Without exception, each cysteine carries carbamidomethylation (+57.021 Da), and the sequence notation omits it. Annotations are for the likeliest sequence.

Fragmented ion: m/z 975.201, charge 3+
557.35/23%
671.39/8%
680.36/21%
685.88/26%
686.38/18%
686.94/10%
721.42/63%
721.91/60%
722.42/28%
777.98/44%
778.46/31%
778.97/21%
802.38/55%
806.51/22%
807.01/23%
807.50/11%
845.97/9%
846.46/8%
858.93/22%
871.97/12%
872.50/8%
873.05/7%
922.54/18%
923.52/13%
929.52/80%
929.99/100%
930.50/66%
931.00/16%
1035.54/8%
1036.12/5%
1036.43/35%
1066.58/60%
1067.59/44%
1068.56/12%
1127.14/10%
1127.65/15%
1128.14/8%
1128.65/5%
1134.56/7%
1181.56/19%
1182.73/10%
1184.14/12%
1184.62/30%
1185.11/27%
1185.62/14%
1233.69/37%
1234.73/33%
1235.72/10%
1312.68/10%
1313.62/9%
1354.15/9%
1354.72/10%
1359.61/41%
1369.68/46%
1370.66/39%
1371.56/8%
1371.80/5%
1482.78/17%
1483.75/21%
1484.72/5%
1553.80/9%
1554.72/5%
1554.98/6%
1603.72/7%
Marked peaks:
557.35  y5
671.39  y6
686.38  b12^2+
721.42  b13^2+
777.98  b14^2+
806.51  b15^2+
845.97  y16^2+
871.97  b16^2+
922.54  b8
923.52  b8 M+1
929.99  b17^2+
1035.54  b9
1066.58  y10
1067.59  y10 M+1
1127.14  b21^2+
1134.56  b10
1181.56  y11
1182.73  y11 M+1
1184.62  b22^2+
1233.69  b11
1234.73  b11 M+1
1312.68  y12
1313.62  y12 M+1
1354.15  b25^2+
1369.68  y13
1370.66  y13 M+1
1482.78  y14
1553.80  y15
1554.72  y15 M+1
ID: RPIVIPMDIVVHAIGMDPNALNPEIAK - 99%
Formula: C131H219N35O36S2
Monoisotopic mass: 2922.5823 Da
Neutral mass: 2922.581 Da
Residues the ladder does not order: R1-D8, P18-L21, P23-I25, A26-K27

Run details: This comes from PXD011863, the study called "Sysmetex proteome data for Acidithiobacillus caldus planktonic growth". The material is from Acidithiobacillus caldus. The sample: material: planktonic cells. The peptides result from digestion with trypsin. Analysis was carried out on LTQ Orbitrap Elite. Low-resolution MS/MS; allow 0.5 m/z on fragment masses.